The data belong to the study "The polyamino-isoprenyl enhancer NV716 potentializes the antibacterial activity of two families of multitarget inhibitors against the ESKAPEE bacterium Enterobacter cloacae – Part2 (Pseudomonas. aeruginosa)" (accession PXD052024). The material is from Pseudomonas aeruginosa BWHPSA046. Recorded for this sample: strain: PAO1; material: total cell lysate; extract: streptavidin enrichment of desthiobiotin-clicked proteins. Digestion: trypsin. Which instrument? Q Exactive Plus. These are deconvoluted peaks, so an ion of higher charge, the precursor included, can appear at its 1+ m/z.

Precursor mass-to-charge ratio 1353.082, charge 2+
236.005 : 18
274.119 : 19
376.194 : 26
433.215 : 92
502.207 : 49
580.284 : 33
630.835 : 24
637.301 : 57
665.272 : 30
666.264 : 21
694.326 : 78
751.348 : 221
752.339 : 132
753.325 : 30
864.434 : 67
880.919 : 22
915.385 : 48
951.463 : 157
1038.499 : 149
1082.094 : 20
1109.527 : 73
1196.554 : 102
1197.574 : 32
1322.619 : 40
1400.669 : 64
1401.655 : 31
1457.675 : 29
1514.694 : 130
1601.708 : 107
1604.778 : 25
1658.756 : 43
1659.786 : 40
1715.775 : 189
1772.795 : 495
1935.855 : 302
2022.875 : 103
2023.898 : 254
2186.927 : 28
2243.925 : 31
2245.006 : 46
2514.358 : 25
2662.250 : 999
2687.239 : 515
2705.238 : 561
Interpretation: GGGGSFGYSYGGGSGGGFSASSLGGGFGGGSR [0.99]
Molecular formula: C115H161N35O42; Monoisotopic mass: 2704.1538 Da; Bond coverage: 19 of 31; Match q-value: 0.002; Source protein: Keratin, type I cytoskeletal 9 (KRT9, P35527); Species: Homo sapiens
Ion assignments:
236.005 : 18 <?>
274.119 : 19 <?>
376.194 : 26 <y4>
433.215 : 92 <y5>
502.207 : 49 <b7-H2O>
580.284 : 33 <y6>
630.835 : 24 <?>
637.301 : 57 <y7>
665.272 : 30 <b8-H2O>
666.264 : 21 <?>
694.326 : 78 <y8>
751.348 : 221 <y9>
752.339 : 132 <?>
753.325 : 30 <?>
864.434 : 67 <y10>
880.919 : 22 <?>
915.385 : 48 <?>
951.463 : 157 <y11>
1038.499 : 149 <y12>
1082.094 : 20 <?>
1109.527 : 73 <y13>
1196.554 : 102 <y14>
1197.574 : 32 <?>
1322.619 : 40 <?>
1400.669 : 64 <y16>
1401.655 : 31 <?>
1457.675 : 29 <y17>
1514.694 : 130 <y18>
1601.708 : 107 <?>
1604.778 : 25 <?>
1658.756 : 43 <y20>
1659.786 : 40 <?>
1715.775 : 189 <y21>
1772.795 : 495 <y22>
1935.855 : 302 <y23>
2022.875 : 103 <y24>
2023.898 : 254 <?>
2186.927 : 28 <?>
2243.925 : 31 <?>
2245.006 : 46 <?>
2514.358 : 25 <?>
2662.250 : 999 <?>
2687.239 : 515 <?>
2705.238 : 561 <?>